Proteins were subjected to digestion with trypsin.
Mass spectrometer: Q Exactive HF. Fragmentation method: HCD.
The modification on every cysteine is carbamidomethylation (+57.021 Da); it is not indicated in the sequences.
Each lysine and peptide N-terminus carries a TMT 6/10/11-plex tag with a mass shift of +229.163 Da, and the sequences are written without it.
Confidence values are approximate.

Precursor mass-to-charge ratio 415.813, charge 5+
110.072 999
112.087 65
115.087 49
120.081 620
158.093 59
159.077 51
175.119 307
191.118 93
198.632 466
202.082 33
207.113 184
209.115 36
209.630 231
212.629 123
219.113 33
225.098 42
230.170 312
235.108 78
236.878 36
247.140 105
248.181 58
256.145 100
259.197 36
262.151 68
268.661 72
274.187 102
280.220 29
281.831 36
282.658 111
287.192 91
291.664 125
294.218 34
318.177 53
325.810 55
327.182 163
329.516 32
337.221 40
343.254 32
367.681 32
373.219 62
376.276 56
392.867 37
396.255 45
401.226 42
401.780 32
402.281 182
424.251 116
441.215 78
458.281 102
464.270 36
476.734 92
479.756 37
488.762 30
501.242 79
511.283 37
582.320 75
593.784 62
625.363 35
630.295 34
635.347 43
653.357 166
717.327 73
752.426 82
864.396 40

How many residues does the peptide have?
Residue count: 17.

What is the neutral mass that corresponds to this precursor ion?
Using (m/z − 1.00728) × 5, the mass is 2074.029 Da.

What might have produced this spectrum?
GHSAAVHSFAFSNDSRR
Probability: 0.99
Lower-ranked matches: -

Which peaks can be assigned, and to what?
ion	m/z
Imm-H	110.07
Imm-R-NH3	112.09
Imm-F	120.08
y1-NH3	158.09
internal SA	159.08
y1	175.12
internal FA-CO	191.12
internal SN	202.08
internal SF-CO	207.11
y3^2+	209.63
b2^2+	212.63
internal FA	219.11
internal HS	225.10
whole tag	230.17
internal SF	235.11
b3-H2O^2+	247.14
b3^2+	256.15
a1	259.20
b4-H2O^2+	282.66
b1	287.19
b4^2+	291.66
b5-H2O^2+	318.18
b5^2+	327.18
y6^2+	367.68
a2	396.26
y3-NH3	401.23
b2	424.25
y7^2+	441.22
y8^2+	476.73
b8-H2O^2+	479.76
b8^2+	488.76
b3	511.28
b4	582.32
y10^2+	593.78
a5	625.36
y5-NH3	630.30
b5-H2O	635.35
b5	653.36
y6-NH3	717.33
b6	752.43
y7-NH3	864.40

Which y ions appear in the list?
y1, y3, y6, y7, y8 and y10.

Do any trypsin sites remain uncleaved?
Uncut after R16; total 1.